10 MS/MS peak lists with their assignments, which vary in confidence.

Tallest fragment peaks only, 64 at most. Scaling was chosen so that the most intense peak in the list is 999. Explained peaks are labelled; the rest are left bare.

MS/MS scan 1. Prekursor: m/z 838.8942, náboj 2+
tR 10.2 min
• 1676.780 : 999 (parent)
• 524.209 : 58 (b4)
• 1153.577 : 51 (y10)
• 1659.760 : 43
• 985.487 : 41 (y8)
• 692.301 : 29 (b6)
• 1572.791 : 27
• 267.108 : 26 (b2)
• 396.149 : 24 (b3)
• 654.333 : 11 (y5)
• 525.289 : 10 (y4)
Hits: {"HEEQPAPAYEVHNR": 0.90}
Chemical formula: C72H105N23O24
Theoretical neutral mass: 1675.7703 Da
Error: +2.1 ppm
Intensity explained: 95%
Cleavages seen: 6 of 13
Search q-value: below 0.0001
From protein: Tight junction protein 1 (Tjp1, P39447)
Protein positions: 1156-1169

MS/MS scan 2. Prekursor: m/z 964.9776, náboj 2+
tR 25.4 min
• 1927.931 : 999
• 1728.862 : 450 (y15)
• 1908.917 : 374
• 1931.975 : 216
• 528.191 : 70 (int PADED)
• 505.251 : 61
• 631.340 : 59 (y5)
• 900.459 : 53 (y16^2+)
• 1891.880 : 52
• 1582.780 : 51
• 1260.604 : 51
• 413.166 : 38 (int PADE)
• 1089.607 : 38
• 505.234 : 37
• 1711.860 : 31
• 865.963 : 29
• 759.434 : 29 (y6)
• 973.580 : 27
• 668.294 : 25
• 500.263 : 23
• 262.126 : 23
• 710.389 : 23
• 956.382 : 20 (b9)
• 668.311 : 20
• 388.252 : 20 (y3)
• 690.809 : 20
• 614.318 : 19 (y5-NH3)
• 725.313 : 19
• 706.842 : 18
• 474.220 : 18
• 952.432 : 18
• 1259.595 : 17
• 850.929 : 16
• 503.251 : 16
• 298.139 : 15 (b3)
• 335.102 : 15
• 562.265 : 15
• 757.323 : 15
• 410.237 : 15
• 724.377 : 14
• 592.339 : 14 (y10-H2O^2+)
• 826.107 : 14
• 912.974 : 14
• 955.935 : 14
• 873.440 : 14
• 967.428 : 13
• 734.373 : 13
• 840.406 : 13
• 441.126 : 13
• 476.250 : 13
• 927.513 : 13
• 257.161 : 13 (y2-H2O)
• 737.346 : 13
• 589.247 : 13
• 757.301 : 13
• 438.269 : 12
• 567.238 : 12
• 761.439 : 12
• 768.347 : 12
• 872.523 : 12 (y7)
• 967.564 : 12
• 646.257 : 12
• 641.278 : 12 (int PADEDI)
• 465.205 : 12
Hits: {"EAPADEDIDTLKQDLQK": 0.99}
Chemical formula: C81H133N21O33
Theoretical neutral mass: 1927.9375 Da
Error: +1.6 ppm
Intensity explained: 24%
Cleavages seen: 8 of 16
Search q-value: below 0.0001
From protein: Ankycorbin (Rai14, Q9EP71)
Protein positions: 525-541

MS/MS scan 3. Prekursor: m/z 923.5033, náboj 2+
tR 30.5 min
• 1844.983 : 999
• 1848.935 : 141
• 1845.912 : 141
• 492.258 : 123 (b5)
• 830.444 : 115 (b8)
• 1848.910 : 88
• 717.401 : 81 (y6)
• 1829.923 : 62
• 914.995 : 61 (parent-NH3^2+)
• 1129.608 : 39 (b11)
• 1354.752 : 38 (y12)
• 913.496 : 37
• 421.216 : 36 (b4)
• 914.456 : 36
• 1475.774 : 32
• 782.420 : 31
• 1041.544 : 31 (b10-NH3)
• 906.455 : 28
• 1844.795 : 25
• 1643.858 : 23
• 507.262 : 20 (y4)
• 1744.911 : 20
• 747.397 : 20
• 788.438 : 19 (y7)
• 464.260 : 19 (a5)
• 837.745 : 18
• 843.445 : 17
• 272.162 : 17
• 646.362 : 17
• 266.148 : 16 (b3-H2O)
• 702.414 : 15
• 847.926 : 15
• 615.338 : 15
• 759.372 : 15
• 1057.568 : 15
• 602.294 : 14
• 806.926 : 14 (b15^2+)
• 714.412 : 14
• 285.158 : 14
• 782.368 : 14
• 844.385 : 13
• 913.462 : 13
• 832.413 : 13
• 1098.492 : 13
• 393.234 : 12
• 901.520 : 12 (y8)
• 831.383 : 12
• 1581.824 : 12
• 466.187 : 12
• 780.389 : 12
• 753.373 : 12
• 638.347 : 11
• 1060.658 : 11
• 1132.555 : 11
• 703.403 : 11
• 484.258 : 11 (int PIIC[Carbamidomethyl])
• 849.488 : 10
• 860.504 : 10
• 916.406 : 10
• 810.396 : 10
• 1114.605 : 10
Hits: {"VSPHAPLQDLAPIIC[Carbamidomethyl]SK": 0.99}
Chemical formula: C82H136N22O24S
Theoretical neutral mass: 1844.9819 Da
Error: +5.5 ppm
Intensity explained: 23%
Cleavages seen: 8 of 16
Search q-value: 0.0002
From protein: Cordon-bleu protein-like 1 (Cobll1, Q3UMF0)
Protein positions: 207-223

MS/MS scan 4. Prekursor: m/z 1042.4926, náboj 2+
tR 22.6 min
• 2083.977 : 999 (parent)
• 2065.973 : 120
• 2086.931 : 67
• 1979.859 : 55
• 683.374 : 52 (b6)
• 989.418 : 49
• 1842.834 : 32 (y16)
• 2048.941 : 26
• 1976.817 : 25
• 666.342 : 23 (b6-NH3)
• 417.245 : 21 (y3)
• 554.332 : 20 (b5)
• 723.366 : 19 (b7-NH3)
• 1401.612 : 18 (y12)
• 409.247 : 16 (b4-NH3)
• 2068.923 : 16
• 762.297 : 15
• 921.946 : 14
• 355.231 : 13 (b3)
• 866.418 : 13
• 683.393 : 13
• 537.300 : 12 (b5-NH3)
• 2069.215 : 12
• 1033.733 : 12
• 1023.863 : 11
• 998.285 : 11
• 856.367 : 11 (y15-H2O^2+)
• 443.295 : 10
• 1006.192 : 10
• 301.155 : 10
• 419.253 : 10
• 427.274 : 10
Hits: {"QLLAQEGPEQEEDAEELR": 0.90}
Chemical formula: C86H138N24O36
Theoretical neutral mass: 2082.9706 Da
Error: +0.0 ppm
Intensity explained: 71%
Cleavages seen: 5 of 17
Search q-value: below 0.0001
From protein: Rho guanine nucleotide exchange factor 11 (Arhgef11, Q68FM7)
Protein positions: 1173-1190

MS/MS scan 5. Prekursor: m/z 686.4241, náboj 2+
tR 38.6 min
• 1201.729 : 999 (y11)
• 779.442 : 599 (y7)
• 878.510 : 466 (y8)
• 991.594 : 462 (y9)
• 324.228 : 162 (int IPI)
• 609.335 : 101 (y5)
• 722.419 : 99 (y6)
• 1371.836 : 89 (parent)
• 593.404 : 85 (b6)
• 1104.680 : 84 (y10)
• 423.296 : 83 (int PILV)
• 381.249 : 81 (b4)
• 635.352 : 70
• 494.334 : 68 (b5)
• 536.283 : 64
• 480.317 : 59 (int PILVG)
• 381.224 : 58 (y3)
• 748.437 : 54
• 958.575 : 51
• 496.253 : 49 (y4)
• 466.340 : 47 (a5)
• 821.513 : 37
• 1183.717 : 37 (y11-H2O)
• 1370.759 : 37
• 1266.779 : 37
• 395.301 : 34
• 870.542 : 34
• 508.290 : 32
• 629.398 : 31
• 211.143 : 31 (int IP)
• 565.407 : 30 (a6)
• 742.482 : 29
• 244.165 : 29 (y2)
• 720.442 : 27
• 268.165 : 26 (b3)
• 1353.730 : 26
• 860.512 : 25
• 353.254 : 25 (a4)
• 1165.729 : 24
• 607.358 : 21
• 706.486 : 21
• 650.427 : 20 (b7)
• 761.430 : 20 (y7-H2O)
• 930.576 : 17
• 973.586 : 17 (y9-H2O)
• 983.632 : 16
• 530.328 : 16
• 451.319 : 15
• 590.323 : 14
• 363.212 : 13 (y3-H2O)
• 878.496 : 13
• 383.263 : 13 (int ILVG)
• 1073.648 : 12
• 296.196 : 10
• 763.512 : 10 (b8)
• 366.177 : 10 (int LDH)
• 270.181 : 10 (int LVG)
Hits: {"GIPILVGLLDHPK": 0.99}
Chemical formula: C65H110N16O16
Theoretical neutral mass: 1370.8286 Da
Error: +3.7 ppm
Intensity explained: 84%
Cleavages seen: 10 of 12
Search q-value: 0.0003

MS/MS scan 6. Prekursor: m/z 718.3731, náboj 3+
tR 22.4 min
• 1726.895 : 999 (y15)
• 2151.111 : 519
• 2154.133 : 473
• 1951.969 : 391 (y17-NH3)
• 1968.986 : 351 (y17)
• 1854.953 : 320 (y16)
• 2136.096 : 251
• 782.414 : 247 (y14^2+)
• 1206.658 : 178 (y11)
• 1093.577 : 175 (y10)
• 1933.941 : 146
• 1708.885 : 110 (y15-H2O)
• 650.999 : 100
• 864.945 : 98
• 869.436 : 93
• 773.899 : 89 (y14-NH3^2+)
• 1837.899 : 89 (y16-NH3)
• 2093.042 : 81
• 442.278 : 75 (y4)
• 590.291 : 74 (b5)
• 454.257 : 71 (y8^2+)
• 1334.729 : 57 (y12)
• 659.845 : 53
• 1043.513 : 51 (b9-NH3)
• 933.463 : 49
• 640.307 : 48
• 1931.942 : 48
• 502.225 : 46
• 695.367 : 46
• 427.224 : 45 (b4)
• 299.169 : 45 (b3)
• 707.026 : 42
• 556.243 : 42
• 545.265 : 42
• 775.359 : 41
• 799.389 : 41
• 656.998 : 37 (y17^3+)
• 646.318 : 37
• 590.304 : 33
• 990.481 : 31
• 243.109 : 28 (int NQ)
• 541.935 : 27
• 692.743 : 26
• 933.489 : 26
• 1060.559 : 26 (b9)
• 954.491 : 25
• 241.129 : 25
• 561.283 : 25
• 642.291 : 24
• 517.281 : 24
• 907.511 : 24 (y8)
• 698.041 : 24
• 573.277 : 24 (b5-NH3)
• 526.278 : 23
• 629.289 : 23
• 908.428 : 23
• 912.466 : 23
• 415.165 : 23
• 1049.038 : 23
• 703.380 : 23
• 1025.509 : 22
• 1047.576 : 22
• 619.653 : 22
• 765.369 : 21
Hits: {"ALNQYQTQLGEPRPDLGPR": 0.99}
Chemical formula: C93H149N29O30
Theoretical neutral mass: 2152.1025 Da
Error: -2.3 ppm
Intensity explained: 55%
Cleavages seen: 9 of 18
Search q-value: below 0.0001
From protein: Prolyl 3-hydroxylase 3 (P3h3, Q8CG70)
Protein positions: 351-369

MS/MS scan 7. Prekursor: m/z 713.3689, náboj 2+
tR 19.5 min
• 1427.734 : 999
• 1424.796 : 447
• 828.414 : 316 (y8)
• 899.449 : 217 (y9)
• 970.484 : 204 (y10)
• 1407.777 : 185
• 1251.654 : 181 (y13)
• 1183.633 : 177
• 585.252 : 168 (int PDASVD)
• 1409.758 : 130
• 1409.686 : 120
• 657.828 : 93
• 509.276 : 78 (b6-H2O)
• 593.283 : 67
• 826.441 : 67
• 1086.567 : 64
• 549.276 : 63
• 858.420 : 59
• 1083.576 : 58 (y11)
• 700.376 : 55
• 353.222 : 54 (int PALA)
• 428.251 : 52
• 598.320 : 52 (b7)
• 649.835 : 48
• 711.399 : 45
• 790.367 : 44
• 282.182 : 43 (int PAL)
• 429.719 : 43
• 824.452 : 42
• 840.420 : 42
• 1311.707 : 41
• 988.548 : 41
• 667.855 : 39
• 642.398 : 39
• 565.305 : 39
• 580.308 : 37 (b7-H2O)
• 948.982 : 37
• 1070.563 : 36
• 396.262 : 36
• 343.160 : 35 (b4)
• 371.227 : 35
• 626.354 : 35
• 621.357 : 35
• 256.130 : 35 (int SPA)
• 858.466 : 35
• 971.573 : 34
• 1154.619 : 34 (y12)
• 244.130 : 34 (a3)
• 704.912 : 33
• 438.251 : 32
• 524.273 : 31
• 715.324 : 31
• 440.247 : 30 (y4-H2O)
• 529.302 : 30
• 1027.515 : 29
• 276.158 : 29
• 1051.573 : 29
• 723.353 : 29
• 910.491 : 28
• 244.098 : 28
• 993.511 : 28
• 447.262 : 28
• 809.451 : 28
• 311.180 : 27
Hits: {"SSPALAAPDASVDPK": 0.90}
Chemical formula: C61H100N16O23
Theoretical neutral mass: 1424.7147 Da
Error: +6.0 ppm
Intensity explained: 30%
Cleavages seen: 6 of 14
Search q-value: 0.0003
From protein: AT-rich interactive domain-containing protein 1B (Arid1b, E9Q4N7)
Protein positions: 1818-1832

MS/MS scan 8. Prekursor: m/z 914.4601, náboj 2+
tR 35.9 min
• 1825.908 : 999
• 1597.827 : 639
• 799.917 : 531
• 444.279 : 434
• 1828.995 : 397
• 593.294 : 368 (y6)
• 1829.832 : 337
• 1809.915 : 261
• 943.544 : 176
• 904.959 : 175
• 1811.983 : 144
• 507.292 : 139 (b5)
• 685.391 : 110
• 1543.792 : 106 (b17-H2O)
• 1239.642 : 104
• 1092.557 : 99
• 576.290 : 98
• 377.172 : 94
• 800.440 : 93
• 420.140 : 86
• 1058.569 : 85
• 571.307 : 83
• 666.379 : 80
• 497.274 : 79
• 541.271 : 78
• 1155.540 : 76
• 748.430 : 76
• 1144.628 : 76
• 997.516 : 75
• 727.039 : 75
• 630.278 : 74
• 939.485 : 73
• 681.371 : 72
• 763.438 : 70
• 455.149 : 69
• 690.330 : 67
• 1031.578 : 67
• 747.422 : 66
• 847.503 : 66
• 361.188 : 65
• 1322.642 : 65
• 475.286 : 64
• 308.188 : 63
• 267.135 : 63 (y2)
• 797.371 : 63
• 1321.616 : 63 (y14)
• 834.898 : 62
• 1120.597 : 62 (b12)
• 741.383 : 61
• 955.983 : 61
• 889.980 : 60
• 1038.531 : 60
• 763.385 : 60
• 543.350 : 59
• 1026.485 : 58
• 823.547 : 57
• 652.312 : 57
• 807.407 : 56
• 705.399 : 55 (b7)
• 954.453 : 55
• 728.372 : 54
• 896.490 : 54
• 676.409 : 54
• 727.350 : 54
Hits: {"QAPPLPTGLSASDPGTATF": 0.90}
Chemical formula: C81H126N20O28
Theoretical neutral mass: 1826.9050 Da
Error: +0.3 ppm
Intensity explained: 10%
Cleavages seen: 5 of 18
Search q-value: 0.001

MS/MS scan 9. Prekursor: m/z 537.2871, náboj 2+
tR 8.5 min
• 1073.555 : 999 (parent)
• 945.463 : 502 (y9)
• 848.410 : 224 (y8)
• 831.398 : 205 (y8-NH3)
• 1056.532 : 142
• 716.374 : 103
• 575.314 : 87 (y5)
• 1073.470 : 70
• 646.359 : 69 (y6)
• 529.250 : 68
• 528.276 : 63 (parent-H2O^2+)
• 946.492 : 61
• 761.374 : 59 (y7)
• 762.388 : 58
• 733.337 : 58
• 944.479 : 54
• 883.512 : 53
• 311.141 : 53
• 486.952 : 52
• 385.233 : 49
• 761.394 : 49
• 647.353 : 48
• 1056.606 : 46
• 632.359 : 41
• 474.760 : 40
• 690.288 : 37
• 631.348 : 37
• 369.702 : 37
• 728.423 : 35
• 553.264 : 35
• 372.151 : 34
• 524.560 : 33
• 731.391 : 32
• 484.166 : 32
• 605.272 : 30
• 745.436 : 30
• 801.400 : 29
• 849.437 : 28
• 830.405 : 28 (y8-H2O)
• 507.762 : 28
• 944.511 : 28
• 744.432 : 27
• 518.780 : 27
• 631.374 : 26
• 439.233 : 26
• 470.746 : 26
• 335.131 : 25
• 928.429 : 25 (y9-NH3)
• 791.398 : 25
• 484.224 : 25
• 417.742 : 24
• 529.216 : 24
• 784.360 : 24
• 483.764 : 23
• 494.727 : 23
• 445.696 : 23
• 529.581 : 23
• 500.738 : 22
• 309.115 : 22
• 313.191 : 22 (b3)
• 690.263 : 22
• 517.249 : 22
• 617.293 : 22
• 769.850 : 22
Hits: {"KPSDASAIER": 0.98}
Chemical formula: C44H76N14O17
Theoretical neutral mass: 1072.5513 Da
Error: +7.8 ppm
Intensity explained: 53%
Cleavages seen: 5 of 9
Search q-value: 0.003
From protein: USP6 N-terminal-like protein (Usp6nl, Q80XC3)
Protein positions: 487-496

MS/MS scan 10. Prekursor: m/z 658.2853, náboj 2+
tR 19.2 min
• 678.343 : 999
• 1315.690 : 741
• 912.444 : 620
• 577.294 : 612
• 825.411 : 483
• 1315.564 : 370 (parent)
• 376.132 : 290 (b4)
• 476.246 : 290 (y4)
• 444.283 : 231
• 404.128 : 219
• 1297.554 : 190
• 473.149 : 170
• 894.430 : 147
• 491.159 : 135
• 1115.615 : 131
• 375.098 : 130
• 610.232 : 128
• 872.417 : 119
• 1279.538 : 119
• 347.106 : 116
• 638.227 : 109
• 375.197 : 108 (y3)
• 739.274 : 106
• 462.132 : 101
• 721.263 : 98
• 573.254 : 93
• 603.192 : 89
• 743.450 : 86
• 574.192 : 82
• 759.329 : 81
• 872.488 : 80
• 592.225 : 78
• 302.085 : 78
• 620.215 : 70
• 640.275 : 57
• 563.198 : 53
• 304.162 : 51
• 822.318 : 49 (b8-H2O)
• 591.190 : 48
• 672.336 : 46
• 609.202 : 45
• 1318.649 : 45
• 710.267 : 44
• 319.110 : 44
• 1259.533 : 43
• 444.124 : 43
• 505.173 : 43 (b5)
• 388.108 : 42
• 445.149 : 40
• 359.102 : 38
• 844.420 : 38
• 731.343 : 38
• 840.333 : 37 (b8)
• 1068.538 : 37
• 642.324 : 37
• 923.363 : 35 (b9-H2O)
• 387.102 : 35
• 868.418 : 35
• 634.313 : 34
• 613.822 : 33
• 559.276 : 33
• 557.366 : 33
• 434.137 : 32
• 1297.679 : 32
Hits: {"AGSC[Carbamidomethyl]ETSFTEAR": 0.70}

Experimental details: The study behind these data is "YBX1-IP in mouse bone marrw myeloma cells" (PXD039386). Sample species: Mus musculus. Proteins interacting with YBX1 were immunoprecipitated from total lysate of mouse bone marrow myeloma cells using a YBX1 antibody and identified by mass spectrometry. Sample conditions: material: bone marrow myeloma cells; treatment: immunoprecipitation with anti-YBX1 antibody; extract: YBX1 immunoprecipitate, in-gel trypsin digest. Proteolytic enzyme: trypsin. The spectra come from Q Exactive HF, and fragmentation was by CID.